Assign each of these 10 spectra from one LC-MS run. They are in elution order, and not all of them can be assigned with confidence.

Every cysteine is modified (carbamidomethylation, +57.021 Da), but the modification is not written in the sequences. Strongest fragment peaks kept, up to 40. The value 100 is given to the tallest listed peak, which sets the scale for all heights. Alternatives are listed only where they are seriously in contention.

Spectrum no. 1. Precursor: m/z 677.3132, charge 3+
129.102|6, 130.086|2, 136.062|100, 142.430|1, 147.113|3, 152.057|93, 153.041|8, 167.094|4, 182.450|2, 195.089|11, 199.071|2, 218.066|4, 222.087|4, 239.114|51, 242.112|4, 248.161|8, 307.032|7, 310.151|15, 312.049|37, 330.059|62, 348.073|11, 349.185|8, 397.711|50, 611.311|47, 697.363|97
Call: THASTLSEELS[Phospho]PPSHQTK
Estimated confidence: favoured
Alternatives: THASTLS[Phospho]EELSPPSHQTK (outside chance)
Marked peaks for the leading candidate:
129.102  y1-H2O
130.086  y1-NH3
147.113  y1
239.114  b2
248.161  y2
310.151  b3
349.185  y6++
397.711  y7++
611.311  b6
697.363  y6

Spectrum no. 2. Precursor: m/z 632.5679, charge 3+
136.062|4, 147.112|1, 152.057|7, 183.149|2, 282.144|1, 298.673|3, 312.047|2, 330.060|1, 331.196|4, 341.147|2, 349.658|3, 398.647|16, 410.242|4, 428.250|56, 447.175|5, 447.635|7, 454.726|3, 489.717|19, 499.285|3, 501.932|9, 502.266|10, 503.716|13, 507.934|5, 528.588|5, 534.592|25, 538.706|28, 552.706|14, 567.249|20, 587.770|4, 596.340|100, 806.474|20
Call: S[Phospho]QS[Phospho]RS[Phospho]HS[Phospho]PLPAPPSK
Estimated confidence: probable
Alternatives: none
Formula: C67H114N22O34P4 | Monoisotopic mass: 1894.6818 Da
Marked peaks:
147.112  y1
282.144  internal PPS
298.673  y6++
331.196  y3
410.242  y4-H2O
428.250  y4
499.285  y5
596.340  y6
806.474  y8

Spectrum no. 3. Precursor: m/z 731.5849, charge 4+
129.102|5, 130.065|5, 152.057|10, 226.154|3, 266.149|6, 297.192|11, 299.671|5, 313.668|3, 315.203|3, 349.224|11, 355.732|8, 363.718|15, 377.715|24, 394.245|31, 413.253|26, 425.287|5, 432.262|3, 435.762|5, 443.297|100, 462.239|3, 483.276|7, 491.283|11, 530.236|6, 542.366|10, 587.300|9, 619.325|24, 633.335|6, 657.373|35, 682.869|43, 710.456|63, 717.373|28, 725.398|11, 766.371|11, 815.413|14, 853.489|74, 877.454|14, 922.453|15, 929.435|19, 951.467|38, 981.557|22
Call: KPPAPPS[Phospho]PVQSQS[Phospho]PSTNWS[Phospho]PAVPAKK
Estimated confidence: probable
Alternatives: none
Formula: C121H194N33O45P3 | Monoisotopic mass: 2922.3119 Da
Marked peaks:
129.102  y1-H2O
226.154  b2
266.149  internal PPA
297.192  internal PAK
355.732  y7++
377.715  b8-H3PO4++
394.245  b4
425.287  y4-H2O
443.297  y4
491.283  b10-H3PO4++
542.366  y5
657.373  b7-H3PO4
682.869  y13-H3PO4++
710.456  y7
766.371  y14-H3PO4++
853.489  b9-H3PO4
877.454  y8
951.467  b9
981.557  b10-H3PO4

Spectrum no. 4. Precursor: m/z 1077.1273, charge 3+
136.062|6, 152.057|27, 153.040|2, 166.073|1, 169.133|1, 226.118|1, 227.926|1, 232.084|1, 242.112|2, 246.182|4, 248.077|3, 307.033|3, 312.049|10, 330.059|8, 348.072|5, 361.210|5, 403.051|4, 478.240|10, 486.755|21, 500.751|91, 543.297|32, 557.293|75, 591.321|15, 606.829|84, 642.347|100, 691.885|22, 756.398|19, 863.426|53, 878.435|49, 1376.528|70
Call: SGPVHISGQHLVAVEEDAES[Phospho]EDEDEEDVK
Estimated confidence: probable
Alternatives: none
Formula: C130H202N35O59P | Monoisotopic mass: 3228.3620 Da
Marked peaks:
242.112  b3
246.182  y2
361.210  y3
478.240  b5
500.751  b10++
557.293  b11++
591.321  b6
606.829  b12++
642.347  b13++
691.885  b14++
756.398  b15++
863.426  b9
878.435  b17++
1376.528  y12-H3PO4

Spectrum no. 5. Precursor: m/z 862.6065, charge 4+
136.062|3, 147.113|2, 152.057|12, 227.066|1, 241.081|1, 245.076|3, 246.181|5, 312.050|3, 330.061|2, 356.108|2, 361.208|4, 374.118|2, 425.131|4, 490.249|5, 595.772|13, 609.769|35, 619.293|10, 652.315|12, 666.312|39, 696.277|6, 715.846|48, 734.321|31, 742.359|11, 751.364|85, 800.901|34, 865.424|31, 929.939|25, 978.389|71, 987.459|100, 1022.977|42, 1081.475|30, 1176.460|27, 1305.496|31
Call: CGS[Phospho]GPVHISGQ[Deamidated]HLVAVEEDAESEDEDEEDVK
Estimated confidence: outside chance
Alternatives: CGSGPVHISGQHLVAVEEDAES[Phospho]EDEDEEDVK isolated at M+1 (outside chance); CGSGPVHIS[Phospho]GQHLVAVEEDAESEDEDEEDVK isolated at M+1 (outside chance); CGS[Phospho]GPVHISGQHLVAVEEDAESEDEDEEDVK isolated at M+1 (outside chance)
Marked peaks for the leading candidate:
147.113  y1
246.181  y2
356.108  internal EED-H2O
361.208  y3
374.118  internal EED
490.249  y4
619.293  y5
734.321  y6
742.359  b15-H3PO4++
978.389  y8
1176.460  y10-H2O
1305.496  y11-H2O

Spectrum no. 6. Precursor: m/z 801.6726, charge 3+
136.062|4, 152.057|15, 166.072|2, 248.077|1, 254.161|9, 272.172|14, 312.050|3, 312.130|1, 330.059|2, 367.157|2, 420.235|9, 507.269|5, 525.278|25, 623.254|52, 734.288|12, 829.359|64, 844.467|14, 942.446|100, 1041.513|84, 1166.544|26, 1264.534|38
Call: RPPS[Phospho]PDVIVLS[Phospho]DSEQPSS[Phospho]PR
Estimated confidence: uncertain
Alternatives: RPPS[Phospho]PDVIVLSDS[Phospho]EQPSS[Phospho]PR (outside chance)
Marked peaks for the leading candidate:
254.161  b2
272.172  y2
312.130  y5++
367.157  y6-H2O++
420.235  b4-H3PO4
525.278  y5-H3PO4
623.254  y5
734.288  y6-NH3
829.359  b7
844.467  b8-H3PO4
942.446  b8
1041.513  b9

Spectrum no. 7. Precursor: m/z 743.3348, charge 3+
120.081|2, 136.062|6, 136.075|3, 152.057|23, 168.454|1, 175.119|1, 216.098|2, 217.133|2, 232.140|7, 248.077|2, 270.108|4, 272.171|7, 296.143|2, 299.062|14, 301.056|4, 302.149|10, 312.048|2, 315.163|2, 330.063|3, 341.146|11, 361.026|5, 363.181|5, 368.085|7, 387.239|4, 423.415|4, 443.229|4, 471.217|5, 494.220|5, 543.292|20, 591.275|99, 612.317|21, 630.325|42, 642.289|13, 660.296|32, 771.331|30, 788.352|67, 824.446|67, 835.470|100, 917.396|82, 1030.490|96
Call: PFGIQSPGTSQIEQS[Phospho]PMMGR
Estimated confidence: secure
Alternatives: none
Formula: C91H147N26O33PS2 | Monoisotopic mass: 2226.9803 Da
Marked peaks:
120.081  imm(F)
175.119  y1
216.098  internal QS
217.133  a2
232.140  y2
296.143  y5++
302.149  b3
363.181  y3
471.217  internal PGTSQ
494.220  y4
543.292  b5
591.275  y5
612.317  b6-H2O
630.325  b6
660.296  y6-H3PO4
788.352  y7-H3PO4
917.396  y8-H3PO4
1030.490  y9-H3PO4

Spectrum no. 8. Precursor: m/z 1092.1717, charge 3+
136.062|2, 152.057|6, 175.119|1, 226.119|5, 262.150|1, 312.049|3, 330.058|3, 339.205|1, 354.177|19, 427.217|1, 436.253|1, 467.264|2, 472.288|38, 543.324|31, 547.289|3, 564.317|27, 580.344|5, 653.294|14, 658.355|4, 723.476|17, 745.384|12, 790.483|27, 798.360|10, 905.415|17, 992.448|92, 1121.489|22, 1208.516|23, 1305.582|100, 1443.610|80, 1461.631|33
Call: LLPQQPLPSLEDAGQQSS[Phospho]PSESCSDAPLSR
Estimated confidence: favoured
Alternatives: LLPQQPLPSLEDAGQQS[Phospho]SPSESCSDAPLSR (outside chance); LLPQQPLPS[Phospho]LEDAGQQSSPSESCSDAPLSR (outside chance)
Marked peaks for the leading candidate:
175.119  y1
226.119  internal PQ
262.150  y2
339.205  internal LPQ
354.177  internal PQQ
427.217  internal PSLE
436.253  internal QPLP
467.264  internal LPQQ
472.288  y4
543.324  y5
564.317  internal PQQPL
580.344  b5
653.294  y12++
658.355  y6
745.384  y7
790.483  b7
905.415  y8
992.448  y9
1121.489  y10
1208.516  y11
1305.582  y12
1461.631  y14-H3PO4

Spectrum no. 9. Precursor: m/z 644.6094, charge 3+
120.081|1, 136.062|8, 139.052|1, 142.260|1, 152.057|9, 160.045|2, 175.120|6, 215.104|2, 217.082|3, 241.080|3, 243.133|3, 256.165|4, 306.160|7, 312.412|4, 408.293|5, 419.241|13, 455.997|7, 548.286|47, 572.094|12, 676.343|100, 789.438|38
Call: AALEDS[Phospho]N[Deamidated]GSSELQEIMR isolated at M+1
Estimated confidence: favoured
Alternatives: none
Marked peaks:
175.120  y1
217.082  internal SE
243.133  internal LE
256.165  b3
306.160  y2
419.241  y3
548.286  y4
676.343  y5
789.438  y6

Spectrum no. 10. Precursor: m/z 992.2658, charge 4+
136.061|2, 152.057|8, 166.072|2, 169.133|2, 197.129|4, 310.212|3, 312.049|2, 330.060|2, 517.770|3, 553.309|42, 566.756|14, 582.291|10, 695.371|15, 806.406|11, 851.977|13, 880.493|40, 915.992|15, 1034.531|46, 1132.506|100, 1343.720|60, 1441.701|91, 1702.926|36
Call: TEPLRPSVPQN[Deamidated]GNVLVQPVAAENIPVIPLS[Phospho]DSPPPSR
Estimated confidence: uncertain
Alternatives: TEPLRPSVPQNGN[Deamidated]VLVQPVAAENIPVIPLS[Phospho]DSPPPSR (outside chance)
Marked peaks for the leading candidate:
169.133  internal VP-CO
197.129  internal VP
310.212  internal IPV
517.770  y10-H3PO4++
553.309  y5
566.756  y10++
582.291  internal PVAAEN
851.977  b16++
880.493  b8
915.992  b17++
1034.531  y10-H3PO4
1132.506  y10
1343.720  y13-H3PO4
1441.701  y13
1702.926  b16

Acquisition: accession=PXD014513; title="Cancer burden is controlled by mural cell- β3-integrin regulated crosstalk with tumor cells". The sample analysed here came from Mus musculus. Sample conditions: extract: TiO2 phosphopeptide enrichment. Proteolytic enzyme: trypsin. Run on Q Exactive Plus.